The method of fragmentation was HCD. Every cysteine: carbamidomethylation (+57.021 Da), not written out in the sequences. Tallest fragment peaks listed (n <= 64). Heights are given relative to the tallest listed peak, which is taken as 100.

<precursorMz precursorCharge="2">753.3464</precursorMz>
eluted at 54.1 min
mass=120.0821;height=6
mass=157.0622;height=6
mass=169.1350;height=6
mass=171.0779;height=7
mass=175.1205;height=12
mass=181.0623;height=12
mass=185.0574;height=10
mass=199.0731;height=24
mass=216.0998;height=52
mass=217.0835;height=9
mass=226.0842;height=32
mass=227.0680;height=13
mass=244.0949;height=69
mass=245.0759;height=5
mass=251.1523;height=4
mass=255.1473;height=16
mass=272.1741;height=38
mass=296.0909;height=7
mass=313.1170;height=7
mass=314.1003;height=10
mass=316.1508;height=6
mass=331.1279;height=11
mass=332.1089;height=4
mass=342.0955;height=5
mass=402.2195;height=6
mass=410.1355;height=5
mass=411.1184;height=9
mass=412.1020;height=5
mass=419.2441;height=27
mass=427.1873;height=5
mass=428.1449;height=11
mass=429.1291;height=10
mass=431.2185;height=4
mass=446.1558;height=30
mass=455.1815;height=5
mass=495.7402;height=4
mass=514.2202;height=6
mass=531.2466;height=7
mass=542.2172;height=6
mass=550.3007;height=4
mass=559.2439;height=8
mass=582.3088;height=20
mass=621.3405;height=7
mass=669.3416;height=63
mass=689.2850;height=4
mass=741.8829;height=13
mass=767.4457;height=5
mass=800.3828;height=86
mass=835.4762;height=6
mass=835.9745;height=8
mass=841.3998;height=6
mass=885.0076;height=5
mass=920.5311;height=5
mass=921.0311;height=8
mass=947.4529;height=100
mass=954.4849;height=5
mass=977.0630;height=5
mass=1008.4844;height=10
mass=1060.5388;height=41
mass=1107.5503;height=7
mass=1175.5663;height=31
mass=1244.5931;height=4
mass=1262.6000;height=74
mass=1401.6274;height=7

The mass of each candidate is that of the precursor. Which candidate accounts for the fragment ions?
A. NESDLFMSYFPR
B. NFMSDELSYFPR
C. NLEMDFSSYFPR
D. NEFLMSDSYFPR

Selected: A, NESDLFMSYFPR.

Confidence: firm, 99%
Fragment ions: imm(F) (120.08), y1 (175.12), int ES-H2O (199.07), a2 (216.10), int ES (217.08), b2-H2O (226.08), b2-NH3 (227.07), b2 (244.09), y2-NH3 (255.15), y2 (272.17), b3-H2O (313.12), b3-NH3 (314.10), int SDL (316.15), b3 (331.13), y3-NH3 (402.22), y3 (419.24), b4-H2O (428.14), b4-NH3 (429.13), b4 (446.16), a5 (531.25), b5-NH3 (542.22), b5 (559.24), y4 (582.31), y5 (669.34), b6-NH3 (689.29), y6 (800.38), y7 (947.45), y8 (1060.54), y9 (1175.57), y10-H2O (1244.59), y10 (1262.60)